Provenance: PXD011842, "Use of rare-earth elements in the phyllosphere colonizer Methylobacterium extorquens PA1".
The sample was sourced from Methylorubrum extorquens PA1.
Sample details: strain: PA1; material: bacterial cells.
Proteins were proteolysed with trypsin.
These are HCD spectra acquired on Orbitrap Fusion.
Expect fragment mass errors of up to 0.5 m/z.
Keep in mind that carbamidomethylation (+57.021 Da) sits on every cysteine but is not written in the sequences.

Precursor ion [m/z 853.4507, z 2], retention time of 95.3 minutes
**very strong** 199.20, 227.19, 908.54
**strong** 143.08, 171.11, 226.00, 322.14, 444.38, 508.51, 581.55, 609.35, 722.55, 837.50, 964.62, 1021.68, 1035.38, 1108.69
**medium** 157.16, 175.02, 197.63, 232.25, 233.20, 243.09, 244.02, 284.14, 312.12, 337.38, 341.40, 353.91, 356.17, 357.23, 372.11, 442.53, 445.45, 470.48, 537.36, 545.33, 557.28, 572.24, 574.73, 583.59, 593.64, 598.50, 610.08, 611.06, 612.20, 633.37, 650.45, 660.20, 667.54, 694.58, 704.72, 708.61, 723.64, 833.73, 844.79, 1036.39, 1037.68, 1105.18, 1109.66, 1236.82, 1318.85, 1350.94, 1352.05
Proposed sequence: LLENQSLADLTWFR
Estimated confidence: near certain, 99%
Close rivals: none
Cleavages seen: 12 of 13; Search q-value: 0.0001; From protein: UDP-N-acetylenolpyruvoylglucosamine reductase (murB, A9VWV7); Protein positions: 21-34; Taxon: Methylorubrum extorquens; Order taken from the database: none
Fragment matches:
a(2) 199.20
y(7) 908.54
b(2) 227.19
y(8) 1021.68
y(3) 508.51
y(2) 322.14
y(9) 1108.69
y(6) 837.50
y(4) 609.35
y(5) 722.55
b(4) 470.48
b(3) 356.17
y(10) 1236.82
y(1) 175.02
y(5) isotope 723.64
y(1)-H2O 157.16
y(11) 1350.94
precursor-H2O(2+) 844.79
b(5) 598.50
y(9) isotope 1109.66